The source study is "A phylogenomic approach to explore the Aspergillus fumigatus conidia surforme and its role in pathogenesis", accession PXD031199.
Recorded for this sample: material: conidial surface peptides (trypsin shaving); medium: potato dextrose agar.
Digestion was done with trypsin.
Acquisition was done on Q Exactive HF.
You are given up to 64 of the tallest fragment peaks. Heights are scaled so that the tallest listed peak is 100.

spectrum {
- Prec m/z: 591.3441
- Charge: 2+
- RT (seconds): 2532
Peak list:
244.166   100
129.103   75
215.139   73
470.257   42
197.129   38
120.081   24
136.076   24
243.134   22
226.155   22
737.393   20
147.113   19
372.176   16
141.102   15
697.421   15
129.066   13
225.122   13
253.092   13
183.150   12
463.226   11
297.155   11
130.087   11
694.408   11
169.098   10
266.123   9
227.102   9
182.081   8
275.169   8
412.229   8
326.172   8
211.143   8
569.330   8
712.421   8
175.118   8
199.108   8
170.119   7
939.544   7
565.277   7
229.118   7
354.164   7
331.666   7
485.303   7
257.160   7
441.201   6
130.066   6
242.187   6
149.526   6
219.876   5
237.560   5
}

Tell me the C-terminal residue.
K = lysine.

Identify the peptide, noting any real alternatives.
- EIELKVPEPK: 99%

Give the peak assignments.
ion	m/z
y2	244.166
y1-H2O	129.103
a2	215.139
y4	470.257
internal VP	197.129
b2	243.134
y2-H2O	226.155
y1	147.113
b3	372.176
y6	697.421
b2-H2O	225.122
y1-NH3	130.087
b6-H2O	694.408
internal PE	227.102
internal VPE	326.172
y5	569.330
b6	712.421
internal PE-CO	199.108
y8	939.544
b3-H2O	354.164
internal LK	242.187

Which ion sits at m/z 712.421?
For m/z 712.421, the assignment is b6: the first 6 residues (EIELKV), charge 1+.

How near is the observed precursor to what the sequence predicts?
theoretical_mz=591.3424; error=+2.8 ppm.

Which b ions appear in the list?
b2, b3 and b6.